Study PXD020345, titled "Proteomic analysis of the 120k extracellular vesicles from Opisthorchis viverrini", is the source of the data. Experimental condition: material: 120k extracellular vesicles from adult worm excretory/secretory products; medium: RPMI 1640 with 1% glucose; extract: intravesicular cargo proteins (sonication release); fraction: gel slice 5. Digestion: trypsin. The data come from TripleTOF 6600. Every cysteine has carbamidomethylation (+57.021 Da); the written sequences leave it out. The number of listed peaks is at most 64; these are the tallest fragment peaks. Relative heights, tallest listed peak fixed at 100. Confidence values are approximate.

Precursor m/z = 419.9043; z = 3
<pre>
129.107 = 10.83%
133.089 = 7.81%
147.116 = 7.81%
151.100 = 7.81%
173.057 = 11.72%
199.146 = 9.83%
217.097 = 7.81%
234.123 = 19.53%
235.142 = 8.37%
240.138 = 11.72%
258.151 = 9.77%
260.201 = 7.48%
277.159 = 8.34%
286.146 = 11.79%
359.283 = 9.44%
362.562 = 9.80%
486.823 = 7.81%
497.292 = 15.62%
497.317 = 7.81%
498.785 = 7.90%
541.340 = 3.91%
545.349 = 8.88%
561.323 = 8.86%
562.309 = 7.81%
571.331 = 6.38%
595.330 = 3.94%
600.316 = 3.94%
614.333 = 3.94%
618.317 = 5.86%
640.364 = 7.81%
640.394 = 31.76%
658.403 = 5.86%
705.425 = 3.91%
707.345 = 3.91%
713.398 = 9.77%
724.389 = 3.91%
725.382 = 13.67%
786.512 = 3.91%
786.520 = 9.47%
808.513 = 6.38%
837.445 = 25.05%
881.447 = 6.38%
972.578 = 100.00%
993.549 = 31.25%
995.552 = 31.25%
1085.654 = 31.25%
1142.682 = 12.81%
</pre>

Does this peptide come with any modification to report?
Modifications to report: none.

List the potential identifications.
DGLGEKLADVIK
Reliability: high
Could also be: none found

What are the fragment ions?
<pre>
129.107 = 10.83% [unassigned]
133.089 = 7.81% [unassigned]
147.116 = 7.81% [y1]
151.100 = 7.81% [unassigned]
173.057 = 11.72% [b2]
199.146 = 9.83% [unassigned]
217.097 = 7.81% [unassigned]
234.123 = 19.53% [unassigned]
235.142 = 8.37% [unassigned]
240.138 = 11.72% [unassigned]
258.151 = 9.77% [a3]
260.201 = 7.48% [y2]
277.159 = 8.34% [unassigned]
286.146 = 11.79% [b3]
359.283 = 9.44% [y3]
362.562 = 9.80% [y10³⁺]
486.823 = 7.81% [unassigned]
497.292 = 15.62% [unassigned]
497.317 = 7.81% [unassigned]
498.785 = 7.90% [unassigned]
541.340 = 3.91% [unassigned]
545.349 = 8.88% [y5]
561.323 = 8.86% [unassigned]
562.309 = 7.81% [unassigned]
571.331 = 6.38% [unassigned]
595.330 = 3.94% [unassigned]
600.316 = 3.94% [b6]
614.333 = 3.94% [unassigned]
618.317 = 5.86% [unassigned]
640.364 = 7.81% [unassigned]
640.394 = 31.76% [y6-H2O]
658.403 = 5.86% [y6]
705.425 = 3.91% [unassigned]
707.345 = 3.91% [unassigned]
713.398 = 9.77% [b7]
724.389 = 3.91% [unassigned]
725.382 = 13.67% [unassigned]
786.512 = 3.91% [y7]
786.520 = 9.47% [unassigned]
808.513 = 6.38% [unassigned]
837.445 = 25.05% [unassigned]
881.447 = 6.38% [b9-H2O]
972.578 = 100.00% [y9]
993.549 = 31.25% [unassigned]
995.552 = 31.25% [unassigned]
1085.654 = 31.25% [y10]
1142.682 = 12.81% [y11]
</pre>